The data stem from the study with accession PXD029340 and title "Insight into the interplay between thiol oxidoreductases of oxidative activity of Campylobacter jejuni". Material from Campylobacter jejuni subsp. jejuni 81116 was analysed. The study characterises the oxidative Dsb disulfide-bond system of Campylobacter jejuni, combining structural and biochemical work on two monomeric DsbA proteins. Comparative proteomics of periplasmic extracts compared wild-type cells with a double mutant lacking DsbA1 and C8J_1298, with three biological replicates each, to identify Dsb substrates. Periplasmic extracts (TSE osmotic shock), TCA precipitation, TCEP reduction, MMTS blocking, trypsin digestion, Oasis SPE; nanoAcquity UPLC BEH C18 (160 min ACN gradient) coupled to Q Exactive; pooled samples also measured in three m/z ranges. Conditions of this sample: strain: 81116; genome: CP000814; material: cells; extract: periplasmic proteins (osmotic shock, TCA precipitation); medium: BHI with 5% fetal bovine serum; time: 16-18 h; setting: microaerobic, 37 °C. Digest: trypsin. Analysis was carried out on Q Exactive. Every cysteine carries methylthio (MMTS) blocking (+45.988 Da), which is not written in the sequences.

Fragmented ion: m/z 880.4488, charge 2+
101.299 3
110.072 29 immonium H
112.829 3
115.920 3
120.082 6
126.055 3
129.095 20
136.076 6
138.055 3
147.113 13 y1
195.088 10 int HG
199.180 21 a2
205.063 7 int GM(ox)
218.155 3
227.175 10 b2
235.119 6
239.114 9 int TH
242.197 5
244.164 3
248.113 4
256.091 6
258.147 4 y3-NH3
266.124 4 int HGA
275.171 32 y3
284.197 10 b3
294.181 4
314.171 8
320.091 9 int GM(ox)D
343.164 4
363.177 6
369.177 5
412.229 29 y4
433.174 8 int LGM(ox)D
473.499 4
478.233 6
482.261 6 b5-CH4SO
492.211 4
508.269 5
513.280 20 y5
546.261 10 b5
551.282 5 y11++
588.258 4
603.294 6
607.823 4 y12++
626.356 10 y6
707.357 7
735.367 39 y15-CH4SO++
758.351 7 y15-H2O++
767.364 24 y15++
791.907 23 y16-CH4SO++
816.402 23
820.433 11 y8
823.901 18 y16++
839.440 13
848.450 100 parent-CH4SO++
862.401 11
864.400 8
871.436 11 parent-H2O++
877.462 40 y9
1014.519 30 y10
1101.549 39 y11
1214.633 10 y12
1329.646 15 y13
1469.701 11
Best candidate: ILGM(ox)DLSHGGHLTHGAK (confident, 99%)
Mods: oxidation on M4
Molecular formula: C75H122N24O23S
Monoisotopic mass: 1758.8835 Da
Error: -0.3 ppm
Explained intensity: 76%
Protein match: Serine hydroxymethyltransferase (glyA, A8FKI9)
Observed mass: 1758.883 Da